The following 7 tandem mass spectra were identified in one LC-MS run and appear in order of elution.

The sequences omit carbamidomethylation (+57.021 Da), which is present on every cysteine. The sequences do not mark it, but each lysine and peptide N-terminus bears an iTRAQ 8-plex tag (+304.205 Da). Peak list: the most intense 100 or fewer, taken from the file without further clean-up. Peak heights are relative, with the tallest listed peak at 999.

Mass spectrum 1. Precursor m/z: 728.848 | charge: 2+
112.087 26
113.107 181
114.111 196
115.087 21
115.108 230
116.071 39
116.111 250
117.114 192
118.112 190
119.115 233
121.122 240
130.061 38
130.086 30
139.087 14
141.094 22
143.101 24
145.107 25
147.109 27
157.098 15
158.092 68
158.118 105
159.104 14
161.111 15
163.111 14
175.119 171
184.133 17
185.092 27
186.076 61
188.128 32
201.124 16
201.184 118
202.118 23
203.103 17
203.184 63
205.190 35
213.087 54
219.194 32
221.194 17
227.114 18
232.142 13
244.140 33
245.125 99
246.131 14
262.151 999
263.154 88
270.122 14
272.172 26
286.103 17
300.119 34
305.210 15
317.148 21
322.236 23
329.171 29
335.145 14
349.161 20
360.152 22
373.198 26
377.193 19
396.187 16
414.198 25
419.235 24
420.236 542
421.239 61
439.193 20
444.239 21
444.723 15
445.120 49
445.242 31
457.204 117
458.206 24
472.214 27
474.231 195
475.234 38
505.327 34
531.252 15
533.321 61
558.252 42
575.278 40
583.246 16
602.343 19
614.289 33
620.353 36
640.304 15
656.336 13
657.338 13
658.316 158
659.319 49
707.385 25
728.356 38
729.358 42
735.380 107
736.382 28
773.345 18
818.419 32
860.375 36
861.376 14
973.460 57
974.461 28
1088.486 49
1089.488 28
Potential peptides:
* DISDM[Oxidation]TPDSR [very high]
Elemental formula: C51[13C]7H97N16[15N]O24S
Peak assignments:
| m/z | ion |
|---|---|
| 112.087 | imm(R-NH3) |
| 113.107 | reporter ion |
| 114.111 | reporter ion |
| 115.108 | reporter ion |
| 116.111 | reporter ion |
| 117.114 | reporter ion |
| 118.112 | reporter ion |
| 119.115 | reporter ion |
| 121.122 | reporter ion |
| 158.092 | y1-NH3 |
| 175.119 | y1 |
| 185.092 | internal PD-CO |
| 201.124 | internal IS |
| 213.087 | internal PD |
| 244.140 | y2-H2O |
| 245.125 | y2-NH3 |
| 246.131 | y2-NH3 iso1 |
| 262.151 | y2 |
| 263.154 | y2 iso1 |
| 300.119 | internal PDS |
| 305.210 | intact tag |
| 360.152 | y3-NH3 |
| 420.236 | b1 |
| 421.239 | b1 iso1 |
| 457.204 | y4-NH3 |
| 458.206 | y4-NH3 iso1 |
| 474.231 | y4 |
| 475.234 | y4 iso1 |
| 505.327 | a2 |
| 533.321 | b2 |
| 558.252 | y5-NH3 |
| 575.278 | y5 |
| 602.343 | b3-H2O |
| 620.353 | b3 |
| 658.316 | y6-CH4SO |
| 659.319 | y6-CH4SO iso1 |
| 707.385 | a4 |
| 735.380 | b4 |
| 736.382 | b4 iso1 |
| 773.345 | y7-CH4SO |
| 818.419 | b5-CH4SO |
| 860.375 | y8-CH4SO |
| 861.376 | y8-CH4SO iso1 |
| 973.460 | y9-CH4SO |
| 974.461 | y9-CH4SO iso1 |

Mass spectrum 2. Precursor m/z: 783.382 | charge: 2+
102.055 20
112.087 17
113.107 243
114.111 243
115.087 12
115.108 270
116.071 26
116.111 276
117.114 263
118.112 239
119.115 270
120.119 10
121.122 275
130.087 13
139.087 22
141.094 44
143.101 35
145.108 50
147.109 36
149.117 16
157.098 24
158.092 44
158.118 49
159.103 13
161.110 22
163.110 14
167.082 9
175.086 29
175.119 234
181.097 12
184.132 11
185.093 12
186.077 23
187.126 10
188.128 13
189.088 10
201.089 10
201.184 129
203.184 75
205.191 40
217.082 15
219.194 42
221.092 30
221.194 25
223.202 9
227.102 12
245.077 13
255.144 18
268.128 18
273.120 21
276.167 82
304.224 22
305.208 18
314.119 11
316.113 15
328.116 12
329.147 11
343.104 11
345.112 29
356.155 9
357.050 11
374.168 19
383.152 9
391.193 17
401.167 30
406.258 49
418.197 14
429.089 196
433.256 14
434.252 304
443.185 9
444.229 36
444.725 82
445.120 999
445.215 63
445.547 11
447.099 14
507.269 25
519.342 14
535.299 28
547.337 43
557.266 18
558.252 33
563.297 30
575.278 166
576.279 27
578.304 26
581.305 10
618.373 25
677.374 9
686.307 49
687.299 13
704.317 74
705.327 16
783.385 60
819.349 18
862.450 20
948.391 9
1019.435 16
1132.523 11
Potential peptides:
* ELAEDEPSTDR [very high]
Elemental formula: C57[13C]7H104N17[15N]O27
Peak assignments:
| m/z | ion |
|---|---|
| 102.055 | imm(E) |
| 112.087 | imm(R-NH3) |
| 113.107 | reporter ion |
| 114.111 | reporter ion |
| 115.108 | reporter ion |
| 116.111 | reporter ion |
| 117.114 | reporter ion |
| 118.112 | reporter ion |
| 119.115 | reporter ion |
| 120.119 | reporter ion |
| 121.122 | reporter ion |
| 158.092 | y1-NH3 |
| 175.119 | y1 |
| 273.120 | y2-NH3 |
| 305.208 | intact tag |
| 316.113 | internal AED |
| 374.168 | y3-NH3 |
| 391.193 | y3 |
| 401.167 | y7-H2O^2 |
| 406.258 | a1 |
| 434.252 | b1 |
| 519.342 | a2 |
| 547.337 | b2 |
| 557.266 | y5-H2O |
| 558.252 | y5-NH3 |
| 575.278 | y5 |
| 576.279 | y5 iso1 |
| 618.373 | b3 |
| 686.307 | y6-H2O |
| 687.299 | y6-NH3 |
| 704.317 | y6 |
| 705.327 | y6 iso1 |
| 783.385 | precursor^2 |
| 819.349 | y7 |
| 862.450 | b5 |
| 948.391 | y8 |
| 1019.435 | y9 |
| 1132.523 | y10 |

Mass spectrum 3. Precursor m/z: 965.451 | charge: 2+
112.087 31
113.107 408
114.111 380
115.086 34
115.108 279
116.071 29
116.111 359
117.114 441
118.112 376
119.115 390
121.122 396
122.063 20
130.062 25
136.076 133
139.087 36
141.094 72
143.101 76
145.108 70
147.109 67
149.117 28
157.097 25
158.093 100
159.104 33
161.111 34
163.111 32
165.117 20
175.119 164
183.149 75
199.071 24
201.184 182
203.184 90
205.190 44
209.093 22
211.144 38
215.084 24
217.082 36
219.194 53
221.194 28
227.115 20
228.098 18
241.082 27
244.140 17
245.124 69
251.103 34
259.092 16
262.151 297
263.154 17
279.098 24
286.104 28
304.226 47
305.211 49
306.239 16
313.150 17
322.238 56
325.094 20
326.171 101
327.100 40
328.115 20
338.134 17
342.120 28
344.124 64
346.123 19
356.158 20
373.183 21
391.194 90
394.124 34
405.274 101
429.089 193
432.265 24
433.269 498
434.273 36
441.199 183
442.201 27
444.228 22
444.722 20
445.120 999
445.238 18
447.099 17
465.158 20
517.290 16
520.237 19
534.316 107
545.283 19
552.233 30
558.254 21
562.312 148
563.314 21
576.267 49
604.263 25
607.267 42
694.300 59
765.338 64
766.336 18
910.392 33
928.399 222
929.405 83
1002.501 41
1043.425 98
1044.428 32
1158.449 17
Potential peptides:
* QEPLDDYASSEESR [very high]
Elemental formula: C73[13C]7H124N21[15N]O33 | Source protein: RCG45481, isoform CRA_a (Asb6, A6JU06)
Peak assignments:
| m/z | ion |
|---|---|
| 112.087 | imm(R-NH3) |
| 113.107 | reporter ion |
| 114.111 | reporter ion |
| 115.108 | reporter ion |
| 116.111 | reporter ion |
| 117.114 | reporter ion |
| 118.112 | reporter ion |
| 119.115 | reporter ion |
| 121.122 | reporter ion |
| 136.076 | imm(Y) |
| 158.093 | y1-NH3 |
| 175.119 | y1 |
| 244.140 | y2-H2O |
| 245.124 | y2-NH3 |
| 262.151 | y2 |
| 263.154 | y2 iso1 |
| 305.211 | intact tag |
| 326.171 | internal PLD |
| 328.115 | internal SEE-H2O |
| 346.123 | internal SEE |
| 373.183 | y3-H2O |
| 391.194 | y3 |
| 394.124 | internal DDY |
| 405.274 | a1 |
| 433.269 | b1 |
| 434.273 | b1 iso1 |
| 441.199 | internal PLDD |
| 442.201 | internal PLDD iso1 |
| 465.158 | internal DDYA |
| 520.237 | y4 |
| 534.316 | a2 |
| 545.283 | b2-NH3 |
| 562.312 | b2 |
| 563.314 | b2 iso1 |
| 604.263 | internal PLDDY |
| 607.267 | y5 |
| 694.300 | y6 |
| 765.338 | y7 |
| 766.336 | y7 iso1 |
| 910.392 | y8-H2O |
| 928.399 | y8 |
| 929.405 | y8 iso1 |
| 1002.501 | b6 |
| 1043.425 | y9 |
| 1044.428 | y9 iso1 |
| 1158.449 | y10 |

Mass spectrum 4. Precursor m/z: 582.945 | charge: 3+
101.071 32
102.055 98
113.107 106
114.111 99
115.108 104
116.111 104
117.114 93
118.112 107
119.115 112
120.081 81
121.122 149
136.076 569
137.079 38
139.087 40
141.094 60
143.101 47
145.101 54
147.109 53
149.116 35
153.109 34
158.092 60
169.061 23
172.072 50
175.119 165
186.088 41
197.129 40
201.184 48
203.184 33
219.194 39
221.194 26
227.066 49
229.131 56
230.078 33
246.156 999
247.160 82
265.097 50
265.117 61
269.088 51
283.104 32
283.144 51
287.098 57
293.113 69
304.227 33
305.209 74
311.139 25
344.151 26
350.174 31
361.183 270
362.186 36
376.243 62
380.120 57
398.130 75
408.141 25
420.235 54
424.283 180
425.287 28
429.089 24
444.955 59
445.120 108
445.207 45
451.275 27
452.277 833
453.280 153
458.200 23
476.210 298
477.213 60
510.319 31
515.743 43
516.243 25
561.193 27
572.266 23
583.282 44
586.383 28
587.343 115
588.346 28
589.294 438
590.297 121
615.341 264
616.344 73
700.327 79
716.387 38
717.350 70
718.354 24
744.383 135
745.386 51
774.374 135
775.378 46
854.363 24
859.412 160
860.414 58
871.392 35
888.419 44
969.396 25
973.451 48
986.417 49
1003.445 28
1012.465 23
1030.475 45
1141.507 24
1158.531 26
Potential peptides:
* FYEDNGQLDDAR [very high]
Elemental formula: C68[13C]7H111N20[15N]O27 | Source protein: Pre-mRNA-splicing factor SYF1 (Xab2, Q99PK0)
Peak assignments:
| m/z | ion |
|---|---|
| 101.071 | imm(Q) |
| 102.055 | imm(E) |
| 113.107 | reporter ion |
| 114.111 | reporter ion |
| 115.108 | reporter ion |
| 116.111 | reporter ion |
| 117.114 | reporter ion |
| 118.112 | reporter ion |
| 119.115 | reporter ion |
| 121.122 | reporter ion |
| 136.076 | imm(Y) |
| 137.079 | imm(Y) iso1 |
| 158.092 | y1-NH3 |
| 172.072 | internal NG |
| 175.119 | y1 |
| 186.088 | internal GQ |
| 229.131 | y2-NH3 |
| 230.078 | internal DN |
| 246.156 | y2 |
| 247.160 | y2 iso1 |
| 265.117 | internal YE-CO |
| 287.098 | internal DNG |
| 293.113 | internal YE |
| 305.209 | intact tag |
| 344.151 | y3-NH3 |
| 350.174 | y6-H2O^2 |
| 361.183 | y3 |
| 362.186 | y3 iso1 |
| 408.141 | internal YED |
| 424.283 | a1 |
| 425.287 | a1 iso1 |
| 452.277 | b1 |
| 453.280 | b1 iso1 |
| 458.200 | y4-H2O |
| 476.210 | y4 |
| 477.213 | y4 iso1 |
| 572.266 | y5-NH3 |
| 587.343 | a2 |
| 588.346 | a2 iso1 |
| 589.294 | y5 |
| 590.297 | y5 iso1 |
| 615.341 | b2 |
| 616.344 | b2 iso1 |
| 700.327 | y6-NH3 |
| 716.387 | a3 |
| 717.350 | y6 |
| 718.354 | y6 iso1 |
| 744.383 | b3 |
| 745.386 | b3 iso1 |
| 774.374 | y7 |
| 775.378 | y7 iso1 |
| 859.412 | b4 |
| 860.414 | b4 iso1 |
| 871.392 | y8-NH3 |
| 888.419 | y8 |
| 973.451 | b5 |
| 986.417 | y9-NH3 |
| 1003.445 | y9 |
| 1012.465 | b6-H2O |
| 1030.475 | b6 |
| 1141.507 | b7-NH3 |
| 1158.531 | b7 |

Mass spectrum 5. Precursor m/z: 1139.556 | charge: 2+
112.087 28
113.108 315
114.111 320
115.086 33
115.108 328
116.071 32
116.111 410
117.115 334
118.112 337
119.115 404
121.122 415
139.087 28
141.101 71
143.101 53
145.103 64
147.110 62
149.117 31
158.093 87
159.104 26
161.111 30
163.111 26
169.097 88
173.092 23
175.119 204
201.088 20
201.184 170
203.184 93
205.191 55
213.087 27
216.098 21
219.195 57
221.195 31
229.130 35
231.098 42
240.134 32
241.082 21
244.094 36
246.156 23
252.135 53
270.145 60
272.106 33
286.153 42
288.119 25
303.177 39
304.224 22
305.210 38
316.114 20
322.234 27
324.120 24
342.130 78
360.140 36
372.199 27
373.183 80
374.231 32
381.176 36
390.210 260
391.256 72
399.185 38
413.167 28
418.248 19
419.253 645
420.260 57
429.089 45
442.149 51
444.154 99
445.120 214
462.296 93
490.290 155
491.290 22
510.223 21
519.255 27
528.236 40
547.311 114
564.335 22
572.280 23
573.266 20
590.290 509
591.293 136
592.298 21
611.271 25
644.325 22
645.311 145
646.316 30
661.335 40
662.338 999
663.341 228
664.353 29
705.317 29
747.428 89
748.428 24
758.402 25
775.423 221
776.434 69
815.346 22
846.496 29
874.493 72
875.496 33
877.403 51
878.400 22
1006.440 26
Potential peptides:
* NAGDLVPATEETADAESGAR [very high]
Elemental formula: C86[13C]7H152N27[15N]O38 | Source protein: CDKN2A-interacting protein (Cdkn2aip, Q5U2X0)
Peak assignments:
| m/z | ion |
|---|---|
| 112.087 | imm(R-NH3) |
| 113.108 | reporter ion |
| 114.111 | reporter ion |
| 115.108 | reporter ion |
| 116.111 | reporter ion |
| 117.115 | reporter ion |
| 118.112 | reporter ion |
| 119.115 | reporter ion |
| 121.122 | reporter ion |
| 141.101 | internal PA-CO |
| 158.093 | y1-NH3 |
| 169.097 | internal PA |
| 173.092 | internal AT |
| 175.119 | y1 |
| 201.088 | internal AE |
| 213.087 | internal TE-H2O |
| 216.098 | internal SGA |
| 229.130 | y2-NH3 |
| 231.098 | internal TE |
| 244.094 | internal AGD |
| 246.156 | y2 |
| 252.135 | internal PAT-H2O |
| 270.145 | internal PAT |
| 286.153 | y3-NH3 |
| 288.119 | internal TAD |
| 303.177 | y3 |
| 305.210 | intact tag |
| 316.114 | internal DAE |
| 342.130 | internal TEE-H2O |
| 360.140 | internal TEE |
| 372.199 | y4-H2O |
| 373.183 | y4-NH3 |
| 390.210 | y4 |
| 391.256 | a1 |
| 399.185 | internal PATE |
| 419.253 | b1 |
| 420.260 | b1 iso1 |
| 462.296 | a2 |
| 490.290 | b2 |
| 491.290 | b2 iso1 |
| 519.255 | y5 |
| 528.236 | internal PATEE |
| 547.311 | b3 |
| 572.280 | y6-H2O |
| 573.266 | y6-NH3 |
| 590.290 | y6 |
| 591.293 | y6 iso1 |
| 592.298 | y6 iso2 |
| 644.325 | b4-H2O |
| 645.311 | b4-NH3 |
| 646.316 | b4-NH3 iso1 |
| 662.338 | b4 |
| 663.341 | b4 iso1 |
| 664.353 | b4 iso2 |
| 705.317 | y7 |
| 747.428 | a5 |
| 748.428 | a5 iso1 |
| 758.402 | b5-NH3 |
| 775.423 | b5 |
| 776.434 | b5 iso1 |
| 846.496 | a6 |
| 874.493 | b6 |
| 875.496 | b6 iso1 |
| 877.403 | y9 |
| 878.400 | y9 iso1 |
| 1006.440 | y10 |

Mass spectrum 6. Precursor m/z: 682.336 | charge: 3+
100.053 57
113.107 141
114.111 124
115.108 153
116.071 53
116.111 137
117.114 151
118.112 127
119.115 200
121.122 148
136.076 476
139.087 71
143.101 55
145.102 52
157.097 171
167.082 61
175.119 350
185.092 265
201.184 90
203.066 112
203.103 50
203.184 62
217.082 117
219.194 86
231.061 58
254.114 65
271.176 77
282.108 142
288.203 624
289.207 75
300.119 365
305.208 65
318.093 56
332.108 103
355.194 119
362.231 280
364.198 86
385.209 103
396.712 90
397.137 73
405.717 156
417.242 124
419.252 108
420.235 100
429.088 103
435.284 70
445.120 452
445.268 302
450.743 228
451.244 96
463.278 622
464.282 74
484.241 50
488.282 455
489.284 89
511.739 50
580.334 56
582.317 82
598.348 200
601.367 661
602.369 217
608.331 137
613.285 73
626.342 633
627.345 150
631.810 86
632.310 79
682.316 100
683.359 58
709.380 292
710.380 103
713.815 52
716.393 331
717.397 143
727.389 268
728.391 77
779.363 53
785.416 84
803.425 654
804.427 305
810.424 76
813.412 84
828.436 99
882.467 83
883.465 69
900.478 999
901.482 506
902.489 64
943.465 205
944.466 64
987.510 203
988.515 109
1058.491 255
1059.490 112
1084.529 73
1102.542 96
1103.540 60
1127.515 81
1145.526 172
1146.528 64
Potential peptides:
* GTYTTDDSPSDIAEIR [very high]
Elemental formula: C79[13C]7H137N22[15N]O34
Peak assignments:
| m/z | ion |
|---|---|
| 113.107 | reporter ion |
| 114.111 | reporter ion |
| 115.108 | reporter ion |
| 116.111 | reporter ion |
| 117.114 | reporter ion |
| 118.112 | reporter ion |
| 119.115 | reporter ion |
| 121.122 | reporter ion |
| 136.076 | imm(Y) |
| 157.097 | internal SP-CO |
| 167.082 | internal SP-H2O |
| 175.119 | y1 |
| 185.092 | internal SP |
| 203.066 | internal DS |
| 203.103 | internal TT |
| 217.082 | internal TD |
| 231.061 | internal DD |
| 271.176 | y2-NH3 |
| 282.108 | internal DSP-H2O |
| 288.203 | y2 |
| 289.207 | y2 iso1 |
| 300.119 | internal DSP |
| 305.208 | intact tag |
| 318.093 | internal DDS |
| 332.108 | internal TDD |
| 362.231 | b1 |
| 417.242 | y3 |
| 435.284 | a2 |
| 445.268 | b2-H2O |
| 450.743 | y8^2 |
| 451.244 | y8^2 iso1 |
| 463.278 | b2 |
| 464.282 | b2 iso1 |
| 484.241 | internal PSDIA |
| 488.282 | y4 |
| 489.284 | y4 iso1 |
| 598.348 | a3 |
| 601.367 | y5 |
| 602.369 | y5 iso1 |
| 608.331 | b3-H2O |
| 613.285 | internal PSDIAE |
| 626.342 | b3 |
| 627.345 | b3 iso1 |
| 709.380 | b4-H2O |
| 710.380 | b4-H2O iso1 |
| 716.393 | y6 |
| 717.397 | y6 iso1 |
| 727.389 | b4 |
| 728.391 | b4 iso1 |
| 785.416 | y7-H2O |
| 803.425 | y7 |
| 804.427 | y7 iso1 |
| 810.424 | b5-H2O |
| 828.436 | b5 |
| 882.467 | y8-H2O |
| 883.465 | y8-H2O iso1 |
| 900.478 | y8 |
| 901.482 | y8 iso1 |
| 902.489 | y8 iso2 |
| 943.465 | b6 |
| 944.466 | b6 iso1 |
| 987.510 | y9 |
| 988.515 | y9 iso1 |
| 1058.491 | b7 |
| 1059.490 | b7 iso1 |
| 1084.529 | y10-H2O |
| 1102.542 | y10 |
| 1103.540 | y10 iso1 |
| 1127.515 | b8-H2O |
| 1145.526 | b8 |
| 1146.528 | b8 iso1 |

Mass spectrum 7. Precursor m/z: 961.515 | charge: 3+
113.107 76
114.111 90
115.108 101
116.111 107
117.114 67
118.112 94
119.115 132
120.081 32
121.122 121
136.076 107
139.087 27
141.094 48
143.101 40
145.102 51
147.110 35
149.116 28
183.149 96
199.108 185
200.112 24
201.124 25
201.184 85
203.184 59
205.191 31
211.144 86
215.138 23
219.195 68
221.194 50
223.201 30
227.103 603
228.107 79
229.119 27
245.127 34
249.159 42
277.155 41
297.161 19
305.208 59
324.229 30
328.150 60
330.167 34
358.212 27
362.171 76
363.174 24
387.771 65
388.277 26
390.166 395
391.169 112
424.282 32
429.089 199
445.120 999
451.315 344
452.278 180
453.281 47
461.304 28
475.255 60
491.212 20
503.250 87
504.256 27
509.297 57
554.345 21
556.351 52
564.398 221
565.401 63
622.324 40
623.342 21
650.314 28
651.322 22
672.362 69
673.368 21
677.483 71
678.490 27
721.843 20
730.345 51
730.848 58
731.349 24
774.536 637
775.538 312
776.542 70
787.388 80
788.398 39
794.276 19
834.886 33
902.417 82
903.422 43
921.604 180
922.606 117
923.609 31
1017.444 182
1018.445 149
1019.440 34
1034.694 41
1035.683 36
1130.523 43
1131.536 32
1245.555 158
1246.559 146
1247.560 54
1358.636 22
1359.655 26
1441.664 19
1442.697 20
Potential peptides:
* FGYDDDLDLTPEYLFPLLK [very high]
Elemental formula: C123[13C]14H204N26[15N]2O39 | Source protein: Mitochondrial Rho GTPase (Rhot1, A1L1L6)
Peak assignments:
| m/z | ion |
|---|---|
| 113.107 | reporter ion |
| 114.111 | reporter ion |
| 115.108 | reporter ion |
| 116.111 | reporter ion |
| 117.114 | reporter ion |
| 118.112 | reporter ion |
| 119.115 | reporter ion |
| 121.122 | reporter ion |
| 136.076 | imm(Y) |
| 305.208 | intact tag |
| 324.229 | internal PLL |
| 328.150 | internal TPE |
| 330.167 | internal DLT |
| 358.212 | internal LFP |
| 387.771 | y4^2 |
| 388.277 | y4^2 iso1 |
| 390.166 | internal PEY |
| 391.169 | internal PEY iso1 |
| 424.282 | a1 |
| 451.315 | y1 |
| 452.278 | b1 |
| 453.281 | b1 iso1 |
| 461.304 | y5^2 |
| 491.212 | internal TPEY |
| 503.250 | internal PEYL |
| 504.256 | internal PEYL iso1 |
| 509.297 | b2 |
| 564.398 | y2 |
| 565.401 | y2 iso1 |
| 650.314 | internal PEYLF |
| 651.322 | internal PEYLF iso1 |
| 672.362 | b3 |
| 673.368 | b3 iso1 |
| 677.483 | y3 |
| 678.490 | y3 iso1 |
| 774.536 | y4 |
| 775.538 | y4 iso1 |
| 776.542 | y4 iso2 |
| 787.388 | b4 |
| 788.398 | b4 iso1 |
| 902.417 | b5 |
| 903.422 | b5 iso1 |
| 921.604 | y5 |
| 922.606 | y5 iso1 |
| 923.609 | y5 iso2 |
| 1017.444 | b6 |
| 1018.445 | b6 iso1 |
| 1019.440 | b6 iso2 |
| 1034.694 | y6 |
| 1035.683 | y6 iso1 |
| 1130.523 | b7 |
| 1131.536 | b7 iso1 |
| 1245.555 | b8 |
| 1246.559 | b8 iso1 |
| 1247.560 | b8 iso2 |
| 1358.636 | b9 |
| 1359.655 | b9 iso1 |
| 1441.664 | b10-H2O |

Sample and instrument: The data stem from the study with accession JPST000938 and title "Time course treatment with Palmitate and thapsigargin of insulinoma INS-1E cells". The origin of the sample is Rattus rattus. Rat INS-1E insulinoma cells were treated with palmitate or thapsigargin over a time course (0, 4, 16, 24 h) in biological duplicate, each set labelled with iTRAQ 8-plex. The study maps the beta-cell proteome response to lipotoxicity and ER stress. The sample: material: INS-1E insulinoma cells; strain: INS-1E. enzyme=trypsin. MS/MS on LTQ Orbitrap Velos, fragmentation by HCD.